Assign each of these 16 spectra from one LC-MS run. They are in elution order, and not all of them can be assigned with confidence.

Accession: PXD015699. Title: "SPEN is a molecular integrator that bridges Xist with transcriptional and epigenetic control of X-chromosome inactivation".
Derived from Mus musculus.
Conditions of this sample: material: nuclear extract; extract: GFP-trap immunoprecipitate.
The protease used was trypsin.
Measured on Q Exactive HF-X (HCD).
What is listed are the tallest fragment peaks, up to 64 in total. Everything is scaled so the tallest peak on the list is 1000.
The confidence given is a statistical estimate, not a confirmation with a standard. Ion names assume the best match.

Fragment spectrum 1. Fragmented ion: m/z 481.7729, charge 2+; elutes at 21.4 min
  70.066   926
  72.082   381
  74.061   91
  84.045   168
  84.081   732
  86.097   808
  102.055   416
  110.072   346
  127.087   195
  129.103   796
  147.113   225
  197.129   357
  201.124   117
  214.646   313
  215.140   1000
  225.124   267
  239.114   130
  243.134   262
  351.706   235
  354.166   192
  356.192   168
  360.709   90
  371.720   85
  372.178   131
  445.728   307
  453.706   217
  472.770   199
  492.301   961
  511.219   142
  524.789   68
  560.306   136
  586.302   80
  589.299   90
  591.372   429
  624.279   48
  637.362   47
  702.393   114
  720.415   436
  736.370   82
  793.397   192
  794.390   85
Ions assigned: nothing assigned
Sequence: none found

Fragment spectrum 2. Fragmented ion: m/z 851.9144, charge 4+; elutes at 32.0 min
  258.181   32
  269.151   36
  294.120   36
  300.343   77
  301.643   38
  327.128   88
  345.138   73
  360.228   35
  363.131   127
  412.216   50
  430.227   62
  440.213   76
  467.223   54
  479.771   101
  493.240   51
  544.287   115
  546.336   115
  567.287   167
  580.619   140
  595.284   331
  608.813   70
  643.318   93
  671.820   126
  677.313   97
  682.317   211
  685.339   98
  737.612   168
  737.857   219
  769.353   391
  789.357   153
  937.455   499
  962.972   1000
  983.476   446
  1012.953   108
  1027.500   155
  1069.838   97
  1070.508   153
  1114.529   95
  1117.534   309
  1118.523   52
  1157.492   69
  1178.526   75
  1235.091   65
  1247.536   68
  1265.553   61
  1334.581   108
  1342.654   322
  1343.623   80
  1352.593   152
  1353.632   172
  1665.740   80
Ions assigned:
y17++: 962.97
b10: 937.46
b8: 769.35
b6: 595.28
y12++: 737.86
b7: 682.32
y26-NH3++: 1353.63
a6: 567.29
y19++: 1070.51
b15: 1352.59
y15+++: 580.62
y9++: 544.29
b15-H2O: 1334.58
y8++: 479.77
b4-H2O: 327.13
b18: 1665.74
b5-H2O: 440.21
b13: 1178.53
b4: 345.14
y10++: 608.81
b14-H2O: 1247.54
b14: 1265.55
Sequence: AEGSLHSSPAGPSSSKGQPPAEEEEGERALREK [90%]
Modifications: none | Chemical formula: C140H226N44O55 | Calculated monoisotopic mass: 3403.6240 Da

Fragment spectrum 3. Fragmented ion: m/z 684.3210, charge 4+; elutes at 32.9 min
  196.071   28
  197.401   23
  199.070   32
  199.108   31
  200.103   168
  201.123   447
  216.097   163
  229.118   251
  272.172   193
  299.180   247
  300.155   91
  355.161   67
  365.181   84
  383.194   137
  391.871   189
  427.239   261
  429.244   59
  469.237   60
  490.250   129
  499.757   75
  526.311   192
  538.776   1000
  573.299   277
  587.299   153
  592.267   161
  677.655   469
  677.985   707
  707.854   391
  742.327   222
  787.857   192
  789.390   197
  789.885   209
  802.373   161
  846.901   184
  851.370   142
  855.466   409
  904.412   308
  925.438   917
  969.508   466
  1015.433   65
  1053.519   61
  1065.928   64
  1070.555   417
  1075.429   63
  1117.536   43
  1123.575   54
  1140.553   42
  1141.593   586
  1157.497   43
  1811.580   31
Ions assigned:
y13++: 707.85
y16++: 904.41
b6: 573.30
y14++ isotope: 789.89
y14++: 789.39
y2: 272.17
y15++: 846.90
b5-NH3: 469.24
b4: 429.24
b11: 1157.50
Sequence: NKVSGSPEQDDYSSGRQEALGQEPR [90%]
Modifications: none | Chemical formula: C111H176N36O45 | Calculated monoisotopic mass: 2733.2590 Da

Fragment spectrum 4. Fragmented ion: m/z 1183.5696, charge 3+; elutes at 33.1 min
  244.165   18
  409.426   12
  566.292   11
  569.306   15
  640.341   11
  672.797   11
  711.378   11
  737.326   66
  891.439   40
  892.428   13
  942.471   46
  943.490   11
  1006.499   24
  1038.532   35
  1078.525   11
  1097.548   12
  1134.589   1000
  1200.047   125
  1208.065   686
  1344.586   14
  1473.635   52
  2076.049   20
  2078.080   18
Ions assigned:
y13: 1134.59
b20++: 1208.07
b11++: 737.33
b11: 1473.64
y22++: 1038.53
y22: 2076.05
y2: 244.17
y6: 569.31
b10: 1344.59
b10++: 672.80
y7: 640.34
y8: 711.38
Sequence: MEEEQRQRQEEPPPGPQRPDPPASAAAGPGNPK [60%]

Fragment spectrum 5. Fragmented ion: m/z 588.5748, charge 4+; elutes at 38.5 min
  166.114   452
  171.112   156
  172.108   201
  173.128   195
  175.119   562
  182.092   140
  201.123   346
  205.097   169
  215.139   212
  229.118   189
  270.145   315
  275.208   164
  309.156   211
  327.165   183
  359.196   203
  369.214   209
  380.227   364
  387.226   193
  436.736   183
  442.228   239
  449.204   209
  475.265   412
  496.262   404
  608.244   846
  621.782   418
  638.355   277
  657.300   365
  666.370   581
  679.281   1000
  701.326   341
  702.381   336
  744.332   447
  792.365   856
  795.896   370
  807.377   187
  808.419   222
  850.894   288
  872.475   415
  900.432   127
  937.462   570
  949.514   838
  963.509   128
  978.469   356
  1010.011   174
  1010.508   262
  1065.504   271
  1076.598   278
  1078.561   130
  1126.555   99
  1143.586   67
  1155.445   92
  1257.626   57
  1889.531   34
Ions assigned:
y9: 949.51
y6: 666.37
y1: 175.12
y9++: 475.27
y4: 496.26
b9: 1076.60
y12++: 638.36
internal-PTQ-H2O: 309.16
internal-PTQ: 327.17
b8: 963.51
Sequence: MKEHRPALLPTQPSVVAHSPR [90%]
Modifications: none | Chemical formula: C103H171N33O28S | Calculated monoisotopic mass: 2350.2692 Da

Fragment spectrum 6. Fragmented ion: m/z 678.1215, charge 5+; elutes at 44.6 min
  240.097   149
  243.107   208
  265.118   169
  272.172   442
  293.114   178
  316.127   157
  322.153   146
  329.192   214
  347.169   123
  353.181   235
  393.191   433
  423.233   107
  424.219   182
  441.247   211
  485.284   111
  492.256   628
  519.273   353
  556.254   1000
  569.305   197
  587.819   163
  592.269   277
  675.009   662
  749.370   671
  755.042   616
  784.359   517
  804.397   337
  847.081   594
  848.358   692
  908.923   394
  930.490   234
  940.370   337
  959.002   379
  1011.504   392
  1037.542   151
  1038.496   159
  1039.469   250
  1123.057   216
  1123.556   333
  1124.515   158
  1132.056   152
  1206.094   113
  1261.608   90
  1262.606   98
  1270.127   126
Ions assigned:
y4: 556.25
y6: 848.36
y4-CH4SO: 492.26
b19+++: 755.04
b21+++: 847.08
y6-CH4SO: 784.36
y3: 393.19
b16++: 1011.50
b19-H2O++ isotope: 1123.56
b19-H2O++: 1123.06
y3-CH4SO: 329.19
b2: 243.11
b19++: 1132.06
y2: 322.15
internal-FAQ: 347.17
b21-NH3++: 1261.61
Sequence: NQQFHKEREQPPRFAQPGSFEYEYAM(ox)R [90%]
Modifications: oxidation on M26 | Chemical formula: C150H216N44O45S | Calculated monoisotopic mass: 3385.5687 Da

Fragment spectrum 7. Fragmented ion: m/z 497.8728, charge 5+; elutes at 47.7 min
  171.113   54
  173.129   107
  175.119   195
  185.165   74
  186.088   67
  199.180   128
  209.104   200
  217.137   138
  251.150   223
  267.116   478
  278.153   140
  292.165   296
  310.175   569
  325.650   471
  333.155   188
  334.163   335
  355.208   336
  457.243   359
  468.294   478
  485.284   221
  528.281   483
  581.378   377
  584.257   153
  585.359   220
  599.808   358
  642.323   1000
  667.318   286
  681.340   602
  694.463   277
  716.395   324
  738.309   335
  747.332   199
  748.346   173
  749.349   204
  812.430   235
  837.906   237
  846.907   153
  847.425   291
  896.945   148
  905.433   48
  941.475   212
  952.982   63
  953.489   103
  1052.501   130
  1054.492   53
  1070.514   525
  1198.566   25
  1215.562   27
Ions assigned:
y4: 468.29
y5: 581.38
y3: 355.21
y6: 694.46
b14-H2O++: 837.91
b6-H2O: 747.33
b14++: 846.91
b5-H2O: 584.26
b16++ isotope: 953.49
b16++: 952.98
Sequence: EAMRNYLKERGDQTVLILHAK [90%]
Modifications: none | Chemical formula: C108H181N33O32S | Calculated monoisotopic mass: 2484.3271 Da
Probable co-eluting peptide: MYKEEGLNAFYK, 3+, precursor 498.24. Ions: y2 310.18, y3 457.24, y4 528.28, y5 642.32, b6 738.31, y7 812.43, y8 941.48, y9 1070.51

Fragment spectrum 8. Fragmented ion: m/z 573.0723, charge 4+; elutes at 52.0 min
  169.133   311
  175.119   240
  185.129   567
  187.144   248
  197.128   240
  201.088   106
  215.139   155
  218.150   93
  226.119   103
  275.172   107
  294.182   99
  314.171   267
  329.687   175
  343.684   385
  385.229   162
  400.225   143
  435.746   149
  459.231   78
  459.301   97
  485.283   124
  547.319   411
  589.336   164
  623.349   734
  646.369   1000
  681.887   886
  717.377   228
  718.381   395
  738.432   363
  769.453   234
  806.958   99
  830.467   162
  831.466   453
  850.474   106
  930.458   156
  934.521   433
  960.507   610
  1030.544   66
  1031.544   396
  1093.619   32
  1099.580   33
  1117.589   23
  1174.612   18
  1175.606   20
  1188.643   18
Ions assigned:
y11++: 646.37
y12++: 681.89
y17+++: 623.35
internal-IA: 185.13
y17++: 934.52
y9++: 547.32
y13++: 738.43
internal-PV-CO: 169.13
internal-PV: 197.13
y1: 175.12
y6: 769.45
y6++: 385.23
y15++: 850.47
b3: 226.12
y14++: 806.96
internal-PPV: 294.18
Sequence: AGPPVPASHIAPTPVQPPMIRR [90%]
Modifications: none | Chemical formula: C103H169N31O26S | Calculated monoisotopic mass: 2288.2576 Da

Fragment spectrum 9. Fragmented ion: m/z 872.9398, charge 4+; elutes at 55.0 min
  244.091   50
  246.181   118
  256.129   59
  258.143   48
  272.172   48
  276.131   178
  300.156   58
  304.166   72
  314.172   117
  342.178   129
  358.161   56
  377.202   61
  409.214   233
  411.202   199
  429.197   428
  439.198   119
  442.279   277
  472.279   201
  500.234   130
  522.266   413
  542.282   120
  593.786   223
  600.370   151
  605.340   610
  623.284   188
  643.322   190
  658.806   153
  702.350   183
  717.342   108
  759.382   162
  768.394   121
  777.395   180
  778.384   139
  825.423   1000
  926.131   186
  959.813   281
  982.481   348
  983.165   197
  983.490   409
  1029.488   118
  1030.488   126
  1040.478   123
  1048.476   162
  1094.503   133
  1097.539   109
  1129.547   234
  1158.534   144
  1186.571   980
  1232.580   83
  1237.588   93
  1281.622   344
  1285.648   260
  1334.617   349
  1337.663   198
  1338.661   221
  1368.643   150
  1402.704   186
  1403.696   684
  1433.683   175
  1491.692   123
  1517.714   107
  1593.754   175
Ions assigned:
b4: 429.20
y27+++ isotope: 983.49
y4: 472.28
y24++: 1337.66
y27+++: 983.17
y12-NH3++: 658.81
y5: 600.37
y14: 1491.69
b5: 542.28
y2: 246.18
b3: 314.17
y11: 1232.58
Sequence: AELDIATTPELQKHLEHAASTSDDLSDKPEVK [90%]
Modifications: none | Chemical formula: C149H242N40O56 | Calculated monoisotopic mass: 3487.7318 Da

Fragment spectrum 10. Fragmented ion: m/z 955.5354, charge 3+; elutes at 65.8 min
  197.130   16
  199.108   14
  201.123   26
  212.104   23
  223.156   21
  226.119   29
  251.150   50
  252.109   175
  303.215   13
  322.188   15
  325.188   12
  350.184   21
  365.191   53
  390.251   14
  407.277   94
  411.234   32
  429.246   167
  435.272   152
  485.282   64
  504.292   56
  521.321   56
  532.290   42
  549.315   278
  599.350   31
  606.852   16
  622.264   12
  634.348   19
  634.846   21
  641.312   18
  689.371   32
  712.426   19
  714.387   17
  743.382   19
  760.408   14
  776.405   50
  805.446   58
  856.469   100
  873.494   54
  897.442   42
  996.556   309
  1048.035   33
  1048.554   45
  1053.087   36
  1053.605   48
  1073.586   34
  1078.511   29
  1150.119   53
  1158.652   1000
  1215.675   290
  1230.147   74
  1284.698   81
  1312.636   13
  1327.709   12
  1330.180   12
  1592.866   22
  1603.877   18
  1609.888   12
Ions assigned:
y21++: 1158.65
y18++: 996.56
y22++: 1215.68
b5: 549.32
internal-HN: 252.11
b4: 435.27
b8-NH3: 856.47
a4: 407.28
y14++: 805.45
a5: 521.32
b8: 873.49
internal-IHN: 365.19
y21-NH3++: 1150.12
internal-IH: 251.15
b5-NH3: 532.29
y19++: 1053.09
internal-NP: 212.10
y14-NH3: 1592.87
internal-IH-CO: 223.16
b7-NH3: 743.38
y10++: 606.85
internal-PV: 197.13
internal-AIH: 322.19
b7: 760.41
internal-PT: 199.11
y14: 1609.89
internal-PNL: 325.19
Sequence: LAIHNPNLPATLPVNSPTLPPVRYNR [60%]

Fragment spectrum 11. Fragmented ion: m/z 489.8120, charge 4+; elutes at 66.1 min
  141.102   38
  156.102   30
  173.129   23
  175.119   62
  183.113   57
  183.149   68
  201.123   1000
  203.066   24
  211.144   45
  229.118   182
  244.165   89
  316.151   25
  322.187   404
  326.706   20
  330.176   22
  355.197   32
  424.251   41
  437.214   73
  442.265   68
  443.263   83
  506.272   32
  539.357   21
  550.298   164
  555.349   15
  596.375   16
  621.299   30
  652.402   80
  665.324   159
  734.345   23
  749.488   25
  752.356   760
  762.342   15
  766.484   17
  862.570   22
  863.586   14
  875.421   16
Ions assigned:
y2: 244.17
b4: 443.26
y6: 652.40
y4: 442.27
y4-H2O: 424.25
b3: 330.18
y6++: 326.71
b7: 766.48
b11++: 596.38
y5: 555.35
Sequence: SNKIPLLKSPLLPLPTPK [90%]
Modifications: none | Chemical formula: C93H162N22O23 | Calculated monoisotopic mass: 1955.2183 Da
Probable co-eluting peptide: DLSDLDFR, 2+, precursor 490.74. Ions: y1 175.12, b2 229.12, b3 316.15, y2 322.19, y3 437.21, y4 550.30, y5 665.32, y6 752.36

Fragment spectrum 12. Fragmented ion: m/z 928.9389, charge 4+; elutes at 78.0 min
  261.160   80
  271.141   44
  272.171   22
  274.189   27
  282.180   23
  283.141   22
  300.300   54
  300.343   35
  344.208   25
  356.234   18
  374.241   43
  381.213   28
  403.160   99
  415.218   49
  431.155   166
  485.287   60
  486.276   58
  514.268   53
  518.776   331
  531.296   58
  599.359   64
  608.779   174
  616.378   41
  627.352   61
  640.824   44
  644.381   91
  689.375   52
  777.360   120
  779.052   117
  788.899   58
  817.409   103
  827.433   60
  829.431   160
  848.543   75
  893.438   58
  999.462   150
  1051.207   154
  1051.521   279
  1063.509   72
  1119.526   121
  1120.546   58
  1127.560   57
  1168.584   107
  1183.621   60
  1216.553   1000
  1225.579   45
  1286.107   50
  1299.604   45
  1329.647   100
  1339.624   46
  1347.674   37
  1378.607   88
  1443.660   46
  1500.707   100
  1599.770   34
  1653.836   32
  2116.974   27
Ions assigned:
y8++: 518.78
b3: 431.16
y28+++: 1051.21
y20++: 1119.53
y13++: 777.36
y21+++: 779.05
y22+++: 817.41
a3: 403.16
b11: 1378.61
y4: 531.30
y4-NH3: 514.27
y22++: 1225.58
y5++: 344.21
internal-PIA: 282.18
Sequence: (ac)-SDWMPIAKEYDPLKAGSIDGTDEDPHDRAVWR [90%]
Modifications: acetylation on the N-terminus | Chemical formula: C163H242N44O54S | Calculated monoisotopic mass: 3711.7264 Da

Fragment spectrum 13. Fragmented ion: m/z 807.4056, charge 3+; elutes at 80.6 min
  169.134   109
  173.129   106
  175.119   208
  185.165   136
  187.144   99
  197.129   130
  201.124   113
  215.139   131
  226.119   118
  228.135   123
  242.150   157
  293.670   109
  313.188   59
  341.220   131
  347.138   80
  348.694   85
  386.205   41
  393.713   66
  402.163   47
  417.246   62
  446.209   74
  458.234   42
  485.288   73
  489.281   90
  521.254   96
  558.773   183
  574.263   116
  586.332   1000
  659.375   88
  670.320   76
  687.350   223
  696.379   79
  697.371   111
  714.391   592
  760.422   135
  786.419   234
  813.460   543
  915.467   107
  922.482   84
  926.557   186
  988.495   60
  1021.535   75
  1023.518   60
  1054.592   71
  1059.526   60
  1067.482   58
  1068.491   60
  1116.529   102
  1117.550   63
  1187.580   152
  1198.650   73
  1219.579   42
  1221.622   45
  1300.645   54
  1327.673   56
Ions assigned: nothing assigned
Sequence: no reliable match

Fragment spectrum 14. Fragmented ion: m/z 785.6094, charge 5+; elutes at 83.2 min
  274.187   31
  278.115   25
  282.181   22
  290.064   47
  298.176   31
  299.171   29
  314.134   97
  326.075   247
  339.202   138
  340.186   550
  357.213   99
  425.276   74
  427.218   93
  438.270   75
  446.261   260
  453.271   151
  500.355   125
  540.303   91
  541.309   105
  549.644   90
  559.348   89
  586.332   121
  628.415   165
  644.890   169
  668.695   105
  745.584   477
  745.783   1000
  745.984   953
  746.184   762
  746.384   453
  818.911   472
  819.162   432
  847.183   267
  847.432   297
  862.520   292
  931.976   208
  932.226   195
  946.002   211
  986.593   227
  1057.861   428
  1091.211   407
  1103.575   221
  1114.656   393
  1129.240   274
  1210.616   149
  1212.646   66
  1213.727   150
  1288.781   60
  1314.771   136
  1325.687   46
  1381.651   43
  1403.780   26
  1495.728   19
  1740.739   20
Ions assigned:
y33^5 isotope: 745.78
y33^5 2nd isotope: 745.98
y33^5 3rd isotope: 746.18
y33^5: 745.58
y29+++: 1091.21
y7: 862.52
y19++: 1103.58
y16++: 946.00
y11++: 644.89
y5: 628.42
y21++: 1210.62
y4: 500.36
y17+++: 668.70
b4: 427.22
b5: 540.30
y14+++: 549.64
y11: 1288.78
b3: 298.18
y2: 274.19
Sequence: LSPELLTTGSFETKDVSDIEDDKDGIQKAYQILVR [90%]
Modifications: none | Chemical formula: C172H279N43O61 | Calculated monoisotopic mass: 3923.0052 Da

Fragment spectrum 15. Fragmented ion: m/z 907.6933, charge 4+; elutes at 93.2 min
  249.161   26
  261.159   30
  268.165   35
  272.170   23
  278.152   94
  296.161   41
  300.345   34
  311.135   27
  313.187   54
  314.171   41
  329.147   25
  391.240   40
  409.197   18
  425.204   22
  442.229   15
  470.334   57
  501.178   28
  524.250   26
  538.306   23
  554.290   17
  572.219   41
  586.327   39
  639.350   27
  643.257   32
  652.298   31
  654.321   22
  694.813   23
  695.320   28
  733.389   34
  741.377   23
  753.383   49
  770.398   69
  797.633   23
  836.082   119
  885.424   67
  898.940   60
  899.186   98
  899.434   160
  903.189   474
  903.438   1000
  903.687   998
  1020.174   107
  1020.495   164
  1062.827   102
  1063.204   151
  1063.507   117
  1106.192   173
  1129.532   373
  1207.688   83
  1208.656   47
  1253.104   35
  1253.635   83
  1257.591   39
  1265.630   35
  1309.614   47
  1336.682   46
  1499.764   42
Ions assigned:
prec-NH3++++: 903.44
prec-NH3++++ isotope: 903.69
prec-H2O++++: 903.19
y28+++: 1129.53
y25+++: 1020.17
y26+++: 1062.83
y2: 278.15
y6: 770.40
y7: 885.42
b3: 313.19
internal-LAE: 314.17
b3-NH3: 296.16
y3: 391.24
y10: 1257.59
internal-FL: 261.16
y11++ isotope: 695.32
internal-AEQ-H2O: 311.14
y5: 639.35
internal-AEQ: 329.15
y11++: 694.81
y4: 538.31
b6-NH3: 654.32
b4-NH3: 425.20
b4: 442.23
Sequence: QLAEQTEALAREIERLQMEMKEDDMTFLMK [90%]
Modifications: none | Chemical formula: C153H255N41O52S4 | Calculated monoisotopic mass: 3626.7453 Da

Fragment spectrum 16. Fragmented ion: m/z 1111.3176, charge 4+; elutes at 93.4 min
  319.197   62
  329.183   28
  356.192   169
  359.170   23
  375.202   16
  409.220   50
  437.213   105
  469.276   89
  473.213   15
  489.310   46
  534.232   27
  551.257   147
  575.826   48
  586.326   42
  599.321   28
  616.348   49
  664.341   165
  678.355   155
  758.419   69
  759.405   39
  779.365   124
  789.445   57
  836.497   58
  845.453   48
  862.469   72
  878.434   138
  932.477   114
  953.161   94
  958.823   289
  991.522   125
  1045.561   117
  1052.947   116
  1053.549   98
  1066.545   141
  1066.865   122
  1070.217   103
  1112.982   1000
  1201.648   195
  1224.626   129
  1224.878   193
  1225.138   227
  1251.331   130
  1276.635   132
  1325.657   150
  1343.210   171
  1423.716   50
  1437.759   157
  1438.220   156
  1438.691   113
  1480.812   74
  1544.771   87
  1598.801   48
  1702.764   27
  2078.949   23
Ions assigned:
b3: 356.19
y12++: 678.36
b11-H2O: 1325.66
y18++: 991.52
b4: 469.28
y8: 862.47
y3: 319.20
b5: 616.35
y28++: 1598.80
y8-NH3: 845.45
y5: 489.31
b5-NH3: 599.32
b14: 1702.76
y7++: 375.20
Sequence: NLQLFMENKQPEDDLFDRLNTGILNKHLQDLMEGLTAK [90%]
Modifications: none | Chemical formula: C194H313N53O62S2 | Calculated monoisotopic mass: 4441.2410 Da